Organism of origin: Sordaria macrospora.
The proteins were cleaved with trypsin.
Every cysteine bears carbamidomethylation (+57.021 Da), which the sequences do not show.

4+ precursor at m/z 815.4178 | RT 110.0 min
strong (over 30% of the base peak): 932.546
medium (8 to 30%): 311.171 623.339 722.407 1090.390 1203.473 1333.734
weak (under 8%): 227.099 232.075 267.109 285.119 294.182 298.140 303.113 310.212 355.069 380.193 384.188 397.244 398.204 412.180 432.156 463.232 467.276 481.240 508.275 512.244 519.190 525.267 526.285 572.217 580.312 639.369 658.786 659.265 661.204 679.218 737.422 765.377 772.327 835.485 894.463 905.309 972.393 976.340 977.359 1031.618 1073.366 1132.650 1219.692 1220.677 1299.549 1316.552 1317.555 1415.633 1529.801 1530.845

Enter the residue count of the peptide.
Its length is 30 residues.

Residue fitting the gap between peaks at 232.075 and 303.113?
Taking the difference yields 71.038, in agreement with alanine (A), residue mass 71.037.

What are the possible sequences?
ACAESCPEANILVISNPVNSTVPIVSEIFK
Match probability: 99%

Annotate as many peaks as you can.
{"232.075": "b2+", "294.182": "y2+", "298.140": "int(PEA)", "303.113": "b3+", "310.212": "int(VPI)", "311.171": "int(NPV)", "397.244": "int(PIVS)", "398.204": "int(SNPV)", "412.180": "int(PEAN)", "432.156": "b4+", "519.190": "b5+", "525.267": "int(PEANI)", "526.285": "int(PIVSE)", "623.339": "y5+", "639.369": "int(PIVSEI)", "661.204": "b6-H2O+", "679.218": "b6+", "722.407": "y6+", "835.485": "y7+", "905.309": "b8+", "932.546": "y8+", "976.340": "b9+", "1031.618": "y9+", "1073.366": "b10-NH3+", "1090.390": "b10+", "1132.650": "y10+", "1203.473": "b11+", "1219.692": "y11+", "1299.549": "b12-NH3+", "1316.552": "b12+", "1317.555": "b12+ M+1", "1333.734": "y12+", "1415.633": "b13+"}

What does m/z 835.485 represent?
m/z 835.485 corresponds to y7+, i.e. the last 7 residues (IVSEIFK), charge 1+.

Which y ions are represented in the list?
y2, y5, y6, y7, y8, y9, y10, y11 and y12.

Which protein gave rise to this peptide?
Malate dehydrogenase (SMACR_08400, A0A8S8ZBS2), residues 122 to 151.

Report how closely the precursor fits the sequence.
m/z calculated: 815.4151. Resulting error: +3.3 ppm.